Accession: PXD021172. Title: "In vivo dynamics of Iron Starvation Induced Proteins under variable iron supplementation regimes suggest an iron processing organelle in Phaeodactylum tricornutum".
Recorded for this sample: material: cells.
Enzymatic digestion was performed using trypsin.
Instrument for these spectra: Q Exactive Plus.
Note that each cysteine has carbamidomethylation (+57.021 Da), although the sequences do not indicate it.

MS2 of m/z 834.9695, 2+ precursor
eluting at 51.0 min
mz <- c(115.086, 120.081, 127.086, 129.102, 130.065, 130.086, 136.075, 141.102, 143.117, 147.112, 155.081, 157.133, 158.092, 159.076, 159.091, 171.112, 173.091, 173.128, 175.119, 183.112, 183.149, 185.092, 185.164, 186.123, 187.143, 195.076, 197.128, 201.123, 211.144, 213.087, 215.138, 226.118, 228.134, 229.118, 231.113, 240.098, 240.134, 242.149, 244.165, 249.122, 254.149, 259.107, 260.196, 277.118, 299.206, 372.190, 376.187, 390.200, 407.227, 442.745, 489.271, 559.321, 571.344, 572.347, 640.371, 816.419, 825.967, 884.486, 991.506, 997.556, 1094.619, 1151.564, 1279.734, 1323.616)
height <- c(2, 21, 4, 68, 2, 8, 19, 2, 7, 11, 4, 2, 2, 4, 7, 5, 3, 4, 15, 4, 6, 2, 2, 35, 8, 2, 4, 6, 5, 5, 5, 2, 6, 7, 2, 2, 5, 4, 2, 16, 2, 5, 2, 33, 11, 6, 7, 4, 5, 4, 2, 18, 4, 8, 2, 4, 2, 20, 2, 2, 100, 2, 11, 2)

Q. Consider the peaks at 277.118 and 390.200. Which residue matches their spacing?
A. The interval measures 113.082 and matches leucine or isoleucine (L/I), residue mass 113.084.

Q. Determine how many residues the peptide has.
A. 15 residues long.

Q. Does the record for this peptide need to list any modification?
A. No, none to report.

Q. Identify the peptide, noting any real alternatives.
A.
- EFLGKPLPLDSSPIR (firm)

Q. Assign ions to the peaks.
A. {"y1": 175.119, "y5": 559.321, "y8": 884.486, "y8++": 442.745, "y10": 1094.619, "y12": 1279.734, "y12++": 640.371, "b2": 277.118, "b3": 390.200, "y1-NH3": 158.092, "b2-H2O": 259.107, "b3-H2O": 372.190, "a2": 249.122, "parent-H2O++": 825.967, "internal LG-CO": 143.117, "internal LG": 171.112, "internal PL-CO": 183.149, "internal SP": 185.092, "internal GK": 186.123, "internal LD-CO": 201.123, "internal PL": 211.144, "internal LD": 229.118, "internal LGK": 299.206, "F immonium": 120.081}

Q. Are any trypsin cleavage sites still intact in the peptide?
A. No, none.

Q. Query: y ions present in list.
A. y1, y5, y8, y10 and y12.

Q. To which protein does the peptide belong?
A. phosphoenolpyruvate carboxylase (ptpepc2, F1SXA2), residues 336 to 350.